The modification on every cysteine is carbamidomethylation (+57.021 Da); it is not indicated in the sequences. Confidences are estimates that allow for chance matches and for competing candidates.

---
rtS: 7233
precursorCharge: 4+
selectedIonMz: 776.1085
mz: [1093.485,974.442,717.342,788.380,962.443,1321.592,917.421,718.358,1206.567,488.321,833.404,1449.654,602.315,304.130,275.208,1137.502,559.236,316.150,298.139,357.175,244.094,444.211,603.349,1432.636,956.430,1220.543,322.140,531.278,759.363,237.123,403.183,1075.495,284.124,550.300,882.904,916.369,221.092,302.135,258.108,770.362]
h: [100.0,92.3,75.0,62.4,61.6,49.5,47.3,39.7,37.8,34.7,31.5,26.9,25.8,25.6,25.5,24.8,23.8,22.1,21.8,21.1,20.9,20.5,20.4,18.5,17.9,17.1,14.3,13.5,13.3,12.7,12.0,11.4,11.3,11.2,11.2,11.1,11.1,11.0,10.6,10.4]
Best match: KATETADAEGYTVDSLQDIMEDDDGGVKK
Match probability: 0.99
Modifications: none
Share of listed intensity explained: 89%
Cleavages seen: 17 of 28
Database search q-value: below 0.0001
Protein's organism: Leishmania tarentolae
Measured neutral mass: 3100.405 Da
Stretches of unproven order: K1-T5, T12-V13, D14-L16, G25-V27
Fragment ions:
* 275.208 = y2
* 488.321 = y5
* 603.349 = y6
* 833.404 = y8
* 962.443 = y9
* 1093.485 = y10
* 1206.567 = y11
* 1321.592 = y12
* 1449.654 = y13
* 882.904 = y16^2
* 531.278 = b5
* 602.315 = b6
* 717.342 = b7
* 788.380 = b8
* 917.421 = b9
* 974.442 = b10
* 1137.502 = b11
* 1432.636 = y13-17
* 770.362 = b8-18
* 956.430 = b10-18
* 1220.543 = b12-18
* 221.092 = internal GY
* 244.094 = internal QD
* 258.108 = internal ADA
* 284.124 = internal ATE-18
* 298.139 = internal TVD-18
* 302.135 = internal ATE
* 304.130 = internal GYT-18
* 316.150 = internal TVD
* 322.140 = internal GYT
* 357.175 = internal LQD
* 403.183 = internal ATET
* 444.211 = internal DSLQ

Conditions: Species listed for the study: Leishmania tarentolae and Trypanosoma cruzi cruzi. The proteins were cleaved with trypsin. Mass spectrometer Q Exactive, fragmentation HCD.